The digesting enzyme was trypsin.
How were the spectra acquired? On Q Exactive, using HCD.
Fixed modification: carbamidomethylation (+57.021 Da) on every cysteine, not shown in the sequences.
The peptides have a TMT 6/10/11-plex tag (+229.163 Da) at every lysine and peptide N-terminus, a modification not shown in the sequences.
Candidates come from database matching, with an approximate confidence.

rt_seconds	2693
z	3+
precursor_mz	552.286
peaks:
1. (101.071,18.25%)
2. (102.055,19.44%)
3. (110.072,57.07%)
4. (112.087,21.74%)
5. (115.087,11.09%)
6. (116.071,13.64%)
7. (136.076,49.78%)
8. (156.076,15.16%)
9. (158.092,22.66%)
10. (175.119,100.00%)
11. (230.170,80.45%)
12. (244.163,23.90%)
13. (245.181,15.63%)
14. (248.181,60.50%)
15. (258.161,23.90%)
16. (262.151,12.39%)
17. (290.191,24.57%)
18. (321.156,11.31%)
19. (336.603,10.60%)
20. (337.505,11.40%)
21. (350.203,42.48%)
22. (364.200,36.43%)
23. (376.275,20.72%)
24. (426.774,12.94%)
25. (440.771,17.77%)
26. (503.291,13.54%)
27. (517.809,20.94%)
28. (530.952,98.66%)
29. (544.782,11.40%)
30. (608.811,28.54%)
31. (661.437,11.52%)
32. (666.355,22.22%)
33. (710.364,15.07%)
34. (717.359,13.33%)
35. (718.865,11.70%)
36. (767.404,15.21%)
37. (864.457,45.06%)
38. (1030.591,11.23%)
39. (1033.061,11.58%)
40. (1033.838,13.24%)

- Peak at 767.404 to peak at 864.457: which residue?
  A gap of 97.053 fits proline (P), residue mass 97.053.

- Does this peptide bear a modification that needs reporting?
  Yes. On the peptide: oxidation on M3.

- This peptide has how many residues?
  Its length is 11 residues.

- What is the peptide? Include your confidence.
  ERM(+15.99)EPTYQLSR [99%]

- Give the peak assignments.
  101.071	Imm-Q
102.055	Imm-E
112.087	Imm-R-NH3
136.076	Imm-Y
158.092	y1-NH3
175.119	y1
230.170	cleaved tag
258.161	b2^2+
262.151	y2
503.291	y4
530.952	prec-CH4SO^3+
666.355	y5
767.404	y6
864.457	y7

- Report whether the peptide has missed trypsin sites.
  Yes; the enzyme missed 1, after R2.